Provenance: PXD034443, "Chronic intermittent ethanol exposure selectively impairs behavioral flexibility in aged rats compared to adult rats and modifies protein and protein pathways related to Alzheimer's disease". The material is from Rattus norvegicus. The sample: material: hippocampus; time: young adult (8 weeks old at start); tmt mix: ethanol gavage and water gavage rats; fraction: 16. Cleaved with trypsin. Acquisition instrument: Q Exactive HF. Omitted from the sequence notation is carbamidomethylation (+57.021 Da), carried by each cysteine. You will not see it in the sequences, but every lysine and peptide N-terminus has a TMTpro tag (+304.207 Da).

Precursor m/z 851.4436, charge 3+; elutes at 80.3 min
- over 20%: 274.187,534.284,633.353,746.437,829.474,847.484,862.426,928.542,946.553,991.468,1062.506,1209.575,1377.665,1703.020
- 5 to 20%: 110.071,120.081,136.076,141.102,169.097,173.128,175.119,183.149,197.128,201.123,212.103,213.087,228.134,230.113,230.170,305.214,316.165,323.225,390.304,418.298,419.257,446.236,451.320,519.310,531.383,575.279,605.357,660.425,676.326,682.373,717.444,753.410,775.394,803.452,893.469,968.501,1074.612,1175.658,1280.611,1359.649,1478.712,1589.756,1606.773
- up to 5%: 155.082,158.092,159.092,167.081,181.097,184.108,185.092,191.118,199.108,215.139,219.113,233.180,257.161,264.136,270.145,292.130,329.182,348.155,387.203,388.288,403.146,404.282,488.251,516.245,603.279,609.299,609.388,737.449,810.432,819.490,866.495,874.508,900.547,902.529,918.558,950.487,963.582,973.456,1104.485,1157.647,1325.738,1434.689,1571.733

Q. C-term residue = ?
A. Arginine (R)

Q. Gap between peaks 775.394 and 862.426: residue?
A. Observed 87.032, residue mass 87.032, matched to serine (S).

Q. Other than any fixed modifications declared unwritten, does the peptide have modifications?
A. No, nothing to report.

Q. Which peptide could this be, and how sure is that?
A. NDVITVQTPAFAESVTEGDVR
P(correct): 99%
Also possible: nothing close

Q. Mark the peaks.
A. 120.081 [immonium F], 141.102 [PA-28 internal], 158.092 [y1-17], 169.097 [PA internal], 173.128 [TV-28 internal], 175.119 [y1], 181.097 [TP-18 internal], 191.118 [AF-28 internal], 197.128 [IT-18 internal], 199.108 [TP internal], 201.123 [TV internal], 212.103 [QT-18 internal], 215.139 [IT internal], 219.113 [AF internal], 228.134 [VQ internal], 230.113 [QT internal], 257.161 [y2-17], 270.145 [TPA internal], 274.187 [y2], 305.214 [whole tag], 316.165 [PAF internal], 329.182 [TVQ internal], 348.155 [FAE internal], 387.203 [PAFA internal], 403.146 [TEGD internal], 419.257 [b1], 446.236 [y4], 516.245 [PAFAE internal], 534.284 [b2], 575.279 [y5], 603.279 [PAFAES internal], 605.357 [a3], 633.353 [b3], 676.326 [y6], 746.437 [b4], 775.394 [y7], 819.490 [a5], 829.474 [b5-18], 847.484 [b5], 862.426 [y8], 918.558 [a6], 928.542 [b6-18], 946.553 [b6], 973.456 [y9-18], 991.468 [y9], 1062.506 [y10], 1074.612 [b7], 1157.647 [b8-18], 1175.658 [b8], 1209.575 [y11], 1280.611 [y12], 1325.738 [b10-18], 1359.649 [y13-18], 1377.665 [y13], 1478.712 [y14], 1589.756 [y15-17], 1606.773 [y15]

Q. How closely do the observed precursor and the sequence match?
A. Error in ppm: 0.0 (calculated m/z 851.4436).